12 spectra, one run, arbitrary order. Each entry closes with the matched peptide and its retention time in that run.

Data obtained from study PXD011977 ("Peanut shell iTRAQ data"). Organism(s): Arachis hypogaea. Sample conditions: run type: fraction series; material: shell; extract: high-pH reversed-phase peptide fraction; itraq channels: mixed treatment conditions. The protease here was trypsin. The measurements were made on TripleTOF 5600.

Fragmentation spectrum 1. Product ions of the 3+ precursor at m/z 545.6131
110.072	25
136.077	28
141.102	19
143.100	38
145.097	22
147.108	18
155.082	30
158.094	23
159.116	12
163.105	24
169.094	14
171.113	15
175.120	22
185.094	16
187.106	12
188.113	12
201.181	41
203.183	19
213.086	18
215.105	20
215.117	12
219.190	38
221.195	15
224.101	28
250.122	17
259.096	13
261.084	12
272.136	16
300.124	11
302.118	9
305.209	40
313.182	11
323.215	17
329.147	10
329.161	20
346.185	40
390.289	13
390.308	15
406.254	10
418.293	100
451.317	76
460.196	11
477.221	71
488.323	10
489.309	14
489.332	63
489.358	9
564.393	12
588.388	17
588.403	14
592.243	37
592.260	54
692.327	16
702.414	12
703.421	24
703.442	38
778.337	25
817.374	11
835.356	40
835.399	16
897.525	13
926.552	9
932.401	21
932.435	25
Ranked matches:
  [iTRAQ8plex]-IAVDPGSVDMGGGR - 0.99
Assigned peaks: y1-17 = 158.094, y1 = 175.120, y2-17 = 215.117, y3-17 = 272.136, whole tag = 305.209, y4-17 = 329.161, y4 = 346.185, a1 = 390.308, b1 = 418.293, y5-17 = 460.196, y5 = 477.221, b2 = 489.332, b3 = 588.403, y6 = 592.243, b4 = 703.421, y8 = 778.337, y9-18 = 817.374, y9 = 835.356, b7-18 = 926.552, y10 = 932.435
RT (min): 18.5

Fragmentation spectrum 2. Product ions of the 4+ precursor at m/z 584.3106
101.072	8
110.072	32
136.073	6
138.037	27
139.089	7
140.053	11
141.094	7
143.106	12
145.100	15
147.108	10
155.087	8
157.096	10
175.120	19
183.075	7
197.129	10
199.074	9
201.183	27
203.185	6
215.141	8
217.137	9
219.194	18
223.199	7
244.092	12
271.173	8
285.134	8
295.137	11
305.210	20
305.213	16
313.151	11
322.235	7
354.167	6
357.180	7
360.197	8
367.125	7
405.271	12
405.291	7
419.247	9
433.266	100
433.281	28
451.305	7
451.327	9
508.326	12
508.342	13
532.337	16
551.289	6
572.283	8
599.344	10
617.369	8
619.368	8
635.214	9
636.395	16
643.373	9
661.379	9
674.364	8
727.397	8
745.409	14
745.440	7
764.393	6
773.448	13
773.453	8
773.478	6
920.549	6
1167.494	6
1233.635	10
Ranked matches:
  [iTRAQ8plex]-QPSQLELDQAFHQGK[iTRAQ8plex] - 0.99
Assigned peaks: imm Q = 101.072, imm H = 110.072, internal PSQ-18 = 295.137, whole tag = 305.210, internal PSQ = 313.151, internal LDQ = 357.180, a1 = 405.271, b1 = 433.266, y1 = 451.327, y2 = 508.342, b3-18 = 599.344, b3 = 617.369, y3-17 = 619.368, y3 = 636.395, y9^2+ = 674.364, b4-18 = 727.397, b4 = 745.409, y4 = 773.453, y5 = 920.549
RT (min): 18.8

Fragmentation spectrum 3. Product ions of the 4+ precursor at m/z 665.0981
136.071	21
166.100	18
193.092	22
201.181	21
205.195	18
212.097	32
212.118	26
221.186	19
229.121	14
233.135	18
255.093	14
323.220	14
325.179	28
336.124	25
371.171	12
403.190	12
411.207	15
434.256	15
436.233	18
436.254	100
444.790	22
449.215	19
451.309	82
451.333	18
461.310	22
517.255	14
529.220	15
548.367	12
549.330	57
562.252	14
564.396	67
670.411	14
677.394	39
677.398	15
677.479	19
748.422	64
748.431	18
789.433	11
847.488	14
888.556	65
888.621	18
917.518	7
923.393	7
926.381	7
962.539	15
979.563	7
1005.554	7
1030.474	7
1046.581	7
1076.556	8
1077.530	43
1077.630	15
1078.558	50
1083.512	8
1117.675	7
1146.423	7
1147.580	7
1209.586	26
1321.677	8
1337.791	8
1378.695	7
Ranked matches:
  [iTRAQ8plex]-MIQAVDDMLGYDIPNLLK[iTRAQ8plex] - 0.99
Assigned peaks: imm Y = 136.071, internal PN = 212.097, internal IPN = 325.179, b1 = 436.254, y5^2+ = 444.790, y1 = 451.309, b2 = 549.330, y2 = 564.396, b3 = 677.394, y3 = 677.479, b4 = 748.431, b5 = 847.488, y5 = 888.556, b6 = 962.539, y16-17^2+ = 1046.581, b7 = 1077.530, b9 = 1321.677, b10 = 1378.695
RT (min): 62.0

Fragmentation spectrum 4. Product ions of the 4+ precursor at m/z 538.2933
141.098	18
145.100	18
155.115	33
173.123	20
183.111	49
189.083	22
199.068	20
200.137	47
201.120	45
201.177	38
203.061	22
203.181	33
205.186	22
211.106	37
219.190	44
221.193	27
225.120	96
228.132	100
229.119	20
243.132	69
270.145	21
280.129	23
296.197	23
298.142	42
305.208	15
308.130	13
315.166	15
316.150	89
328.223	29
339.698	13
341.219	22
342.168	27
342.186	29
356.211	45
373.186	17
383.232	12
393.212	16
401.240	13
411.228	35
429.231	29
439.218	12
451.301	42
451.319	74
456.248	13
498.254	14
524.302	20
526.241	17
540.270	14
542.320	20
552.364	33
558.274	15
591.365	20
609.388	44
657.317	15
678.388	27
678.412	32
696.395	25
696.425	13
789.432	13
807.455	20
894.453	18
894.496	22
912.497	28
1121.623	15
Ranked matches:
  [Acetyl]-SLLSDLINLNLSESGTK[iTRAQ8plex] - 0.99
Assigned peaks: b2-18 = 225.120, b2 = 243.132, y3-18^2+ = 296.197, internal LSD-18 = 298.142, y3^2+ = 305.208, internal NLS = 315.166, internal LSD = 316.150, a3 = 328.223, y4-18^2+ = 339.698, internal LIN = 341.219, b3 = 356.211, internal LLSD = 429.231, y1 = 451.319, internal DLIN = 456.248, b5-18 = 540.270, y2 = 552.364, b5 = 558.274, y3-18 = 591.365, y3 = 609.388, y4-18 = 678.412, y4 = 696.425, y5-18 = 807.455, y6-18 = 894.496, y6 = 912.497, y8-18 = 1121.623
RT (min): 60.7

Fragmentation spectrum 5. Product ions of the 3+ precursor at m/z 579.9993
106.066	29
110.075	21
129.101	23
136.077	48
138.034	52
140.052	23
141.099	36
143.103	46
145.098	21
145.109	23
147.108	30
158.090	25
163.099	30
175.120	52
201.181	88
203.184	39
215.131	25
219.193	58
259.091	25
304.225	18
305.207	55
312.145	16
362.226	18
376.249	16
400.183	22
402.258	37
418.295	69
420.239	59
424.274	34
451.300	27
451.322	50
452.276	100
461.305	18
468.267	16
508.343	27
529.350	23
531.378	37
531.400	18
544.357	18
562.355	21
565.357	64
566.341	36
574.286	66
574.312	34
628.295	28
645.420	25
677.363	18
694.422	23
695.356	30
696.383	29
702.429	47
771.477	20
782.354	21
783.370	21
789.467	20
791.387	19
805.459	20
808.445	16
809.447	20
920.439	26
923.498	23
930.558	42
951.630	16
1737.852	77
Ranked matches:
  [iTRAQ8plex]-IINGLDLEDK[iTRAQ8plex] - 0.99
Assigned peaks: whole tag = 305.207, b1 = 418.295, y1 = 451.322, b2 = 531.378, y2 = 566.341, b3 = 645.420, y3-18 = 677.363, b4 = 702.429, y4 = 808.445, y5 = 923.498, b6 = 930.558
RT (min): 31.9

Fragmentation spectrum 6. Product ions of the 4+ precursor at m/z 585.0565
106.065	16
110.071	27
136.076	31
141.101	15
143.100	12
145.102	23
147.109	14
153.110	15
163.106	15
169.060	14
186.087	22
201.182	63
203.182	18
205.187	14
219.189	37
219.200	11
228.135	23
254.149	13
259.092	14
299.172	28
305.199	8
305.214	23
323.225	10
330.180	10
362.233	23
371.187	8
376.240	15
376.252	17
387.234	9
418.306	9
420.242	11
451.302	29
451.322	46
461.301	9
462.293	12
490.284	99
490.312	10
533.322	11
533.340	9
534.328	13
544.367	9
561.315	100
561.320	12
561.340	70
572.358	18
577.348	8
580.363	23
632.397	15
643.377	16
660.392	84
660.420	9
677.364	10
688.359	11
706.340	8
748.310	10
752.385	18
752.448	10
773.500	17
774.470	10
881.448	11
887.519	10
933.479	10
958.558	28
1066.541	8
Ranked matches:
  [iTRAQ8plex]-ANAVLNALAEGQEGDEK[iTRAQ8plex] - 0.99
Assigned peaks: internal LNA = 299.172, whole tag = 305.214, internal LAEG = 371.187, b1 = 376.252, y1 = 451.322, a2 = 462.293, b2 = 490.284, a3 = 533.340, b3 = 561.320, y2 = 580.363, a4 = 632.397, b4-17 = 643.377, b4 = 660.392, y3-18 = 677.364, y4 = 752.385, b5 = 773.500, y5 = 881.448, b6 = 887.519, b7 = 958.558, y7 = 1066.541
RT (min): 35.3

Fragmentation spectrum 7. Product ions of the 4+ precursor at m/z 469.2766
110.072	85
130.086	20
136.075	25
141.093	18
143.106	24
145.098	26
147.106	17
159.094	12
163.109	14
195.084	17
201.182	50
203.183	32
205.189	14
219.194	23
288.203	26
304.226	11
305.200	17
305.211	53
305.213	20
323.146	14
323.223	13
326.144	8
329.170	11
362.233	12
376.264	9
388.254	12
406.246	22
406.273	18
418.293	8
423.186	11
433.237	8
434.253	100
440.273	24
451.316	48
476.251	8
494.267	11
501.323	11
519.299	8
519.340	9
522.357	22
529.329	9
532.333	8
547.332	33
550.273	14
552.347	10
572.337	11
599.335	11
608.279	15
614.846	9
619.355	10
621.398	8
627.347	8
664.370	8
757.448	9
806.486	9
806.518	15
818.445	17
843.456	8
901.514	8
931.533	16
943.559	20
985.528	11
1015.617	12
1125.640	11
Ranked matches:
  [iTRAQ8plex]-EIVDGIHGQVAK[iTRAQ8plex] - 0.99
Assigned peaks: imm H = 110.072, whole tag = 305.211, internal HGQ = 323.146, a1 = 406.273, b1 = 434.253, y1 = 451.316, a2 = 519.340, y2 = 522.357, b2-18 = 529.329, b2 = 547.332, y9^2+ = 614.846, y3 = 621.398, b9^2+ = 627.347, y10^2+ = 664.370, y5 = 806.518, b5 = 818.445, b6 = 931.533, y6 = 943.559, b8 = 1125.640
RT (min): 12.9

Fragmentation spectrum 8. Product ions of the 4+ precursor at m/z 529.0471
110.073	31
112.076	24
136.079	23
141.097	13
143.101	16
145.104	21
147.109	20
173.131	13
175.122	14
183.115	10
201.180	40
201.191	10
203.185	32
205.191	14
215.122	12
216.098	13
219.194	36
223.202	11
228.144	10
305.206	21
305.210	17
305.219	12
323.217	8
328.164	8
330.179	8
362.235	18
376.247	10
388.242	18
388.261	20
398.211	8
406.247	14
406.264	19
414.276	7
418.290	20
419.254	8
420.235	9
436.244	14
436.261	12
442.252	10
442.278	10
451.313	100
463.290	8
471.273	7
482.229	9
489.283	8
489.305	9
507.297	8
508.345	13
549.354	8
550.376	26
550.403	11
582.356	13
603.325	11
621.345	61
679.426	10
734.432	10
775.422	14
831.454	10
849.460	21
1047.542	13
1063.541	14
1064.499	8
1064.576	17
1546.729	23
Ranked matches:
  [iTRAQ8plex]-TTNLDTNIGSLEVK[iTRAQ8plex] - 0.99
Assigned peaks: whole tag = 305.210, y4-17^2+ = 388.242, b1 = 406.264, y1 = 451.313, b2-18 = 489.305, b2 = 507.297, y2 = 550.376, y8^2+ = 582.356, b3-18 = 603.325, b3 = 621.345, y3 = 679.426, b4 = 734.432, b5-18 = 831.454, b5 = 849.460, b7-17 = 1047.542, b7 = 1064.576, b12-17 = 1546.729
RT (min): 25.0

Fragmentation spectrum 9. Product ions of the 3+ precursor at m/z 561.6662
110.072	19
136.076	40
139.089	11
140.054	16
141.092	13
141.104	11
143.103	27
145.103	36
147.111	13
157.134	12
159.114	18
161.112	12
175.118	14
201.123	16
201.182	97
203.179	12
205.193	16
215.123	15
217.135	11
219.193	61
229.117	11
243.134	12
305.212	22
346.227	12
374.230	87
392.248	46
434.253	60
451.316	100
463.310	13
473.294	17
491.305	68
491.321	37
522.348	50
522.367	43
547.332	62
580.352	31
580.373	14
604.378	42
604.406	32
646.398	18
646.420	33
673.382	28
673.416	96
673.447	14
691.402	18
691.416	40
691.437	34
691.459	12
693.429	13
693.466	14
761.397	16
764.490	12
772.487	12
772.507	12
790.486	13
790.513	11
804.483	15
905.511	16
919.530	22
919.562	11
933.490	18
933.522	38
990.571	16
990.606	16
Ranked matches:
  [iTRAQ8plex]-SVLSVEALEK[iTRAQ8plex] - 0.99
Assigned peaks: whole tag = 305.212, y4-17^2+ = 374.230, b1 = 392.248, y1 = 451.316, a2 = 463.310, b2-18 = 473.294, b2 = 491.321, y2 = 580.352, b3 = 604.406, y9^2+ = 646.398, b4-18 = 673.416, b4 = 691.437, y3 = 693.429, y4 = 764.490, b5-18 = 772.487, b5 = 790.486, b6 = 919.530, b7 = 990.571
RT (min): 25.8

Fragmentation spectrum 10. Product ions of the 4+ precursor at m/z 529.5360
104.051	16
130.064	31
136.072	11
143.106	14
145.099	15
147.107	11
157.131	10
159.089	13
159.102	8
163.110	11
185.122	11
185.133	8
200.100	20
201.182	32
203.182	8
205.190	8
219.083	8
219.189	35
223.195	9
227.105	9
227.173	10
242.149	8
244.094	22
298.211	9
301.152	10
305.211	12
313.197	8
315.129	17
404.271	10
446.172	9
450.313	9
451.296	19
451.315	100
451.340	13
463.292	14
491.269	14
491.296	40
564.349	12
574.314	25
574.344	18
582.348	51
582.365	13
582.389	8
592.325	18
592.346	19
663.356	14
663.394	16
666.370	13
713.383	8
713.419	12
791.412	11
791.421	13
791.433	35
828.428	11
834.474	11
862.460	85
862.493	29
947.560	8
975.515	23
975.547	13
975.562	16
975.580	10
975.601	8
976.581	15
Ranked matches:
  [iTRAQ8plex]-WTAQALLAGADMMK[iTRAQ8plex] - 0.99
Assigned peaks: imm M = 104.051, imm W = 159.089, internal AGA = 200.100, internal LAG = 242.149, internal GAD = 244.094, internal ALL = 298.211, internal TAQ = 301.152, whole tag = 305.211, internal AGAD = 315.129, y1 = 451.315, a1 = 463.292, b1 = 491.296, a2 = 564.349, b2-18 = 574.344, y2 = 582.365, b2 = 592.346, b3 = 663.394, y3 = 713.383, b4 = 791.433, y4 = 828.428, a5 = 834.474, b5 = 862.460, a6 = 947.560, b6 = 975.562, b6 iso1 = 976.581
RT (min): 48.9

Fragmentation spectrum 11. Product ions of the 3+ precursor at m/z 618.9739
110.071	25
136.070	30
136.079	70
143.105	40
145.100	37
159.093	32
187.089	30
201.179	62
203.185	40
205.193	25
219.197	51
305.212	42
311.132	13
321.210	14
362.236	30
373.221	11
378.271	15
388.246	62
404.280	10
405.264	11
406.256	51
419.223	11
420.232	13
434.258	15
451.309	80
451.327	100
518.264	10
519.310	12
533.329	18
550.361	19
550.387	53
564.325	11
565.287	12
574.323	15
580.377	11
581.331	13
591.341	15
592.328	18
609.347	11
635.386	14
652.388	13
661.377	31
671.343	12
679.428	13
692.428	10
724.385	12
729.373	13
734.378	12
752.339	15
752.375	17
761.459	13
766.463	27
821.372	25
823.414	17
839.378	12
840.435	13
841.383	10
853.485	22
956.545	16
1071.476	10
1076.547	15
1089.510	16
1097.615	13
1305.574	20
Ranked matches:
  [iTRAQ8plex]-TWC[Carbamidomethyl]SYSSEVK[iTRAQ8plex] - 0.99
Assigned peaks: imm Y = 136.079, imm W = 159.093, whole tag = 305.212, a1 = 378.271, b1 = 406.256, y1 = 451.327, y2 = 550.387, a2 = 564.325, b2-18 = 574.323, b2 = 592.328, y3 = 679.428, a3 = 724.385, b3-18 = 734.378, b3 = 752.375, y4 = 766.463, b4-18 = 821.372, b4 = 839.378, y5 = 853.485, b6-18 = 1071.476, b6 = 1089.510, b8 = 1305.574
RT (min): 16.7

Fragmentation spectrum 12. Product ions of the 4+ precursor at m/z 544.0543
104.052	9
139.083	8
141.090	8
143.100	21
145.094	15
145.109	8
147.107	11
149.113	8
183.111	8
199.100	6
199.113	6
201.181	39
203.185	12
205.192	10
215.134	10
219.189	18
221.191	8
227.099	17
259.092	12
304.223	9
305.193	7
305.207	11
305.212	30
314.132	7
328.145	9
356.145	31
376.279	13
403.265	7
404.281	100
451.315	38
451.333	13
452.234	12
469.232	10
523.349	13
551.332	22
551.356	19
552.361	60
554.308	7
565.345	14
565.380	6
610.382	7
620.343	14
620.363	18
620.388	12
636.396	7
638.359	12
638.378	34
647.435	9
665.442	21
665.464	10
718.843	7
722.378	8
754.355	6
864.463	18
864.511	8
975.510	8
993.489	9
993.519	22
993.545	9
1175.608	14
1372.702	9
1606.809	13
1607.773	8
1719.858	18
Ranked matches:
  [iTRAQ8plex]-VFSPEEISAMILTK[iTRAQ8plex] - 0.99
Assigned peaks: imm M = 104.052, internal LT = 215.134, internal PE = 227.099, internal EE = 259.092, whole tag = 305.212, internal SPE = 314.132, internal PEE = 356.145, a1 = 376.279, b1 = 404.281, y1 = 451.315, internal PEEI = 469.232, a2 = 523.349, b2 = 551.356, y2 = 552.361, a3 = 610.382, b3-18 = 620.363, b3 = 638.378, y3-18 = 647.435, y3 = 665.442, b5 = 864.463, b6-18 = 975.510, b6 = 993.519, b8-18 = 1175.608
RT (min): 54.8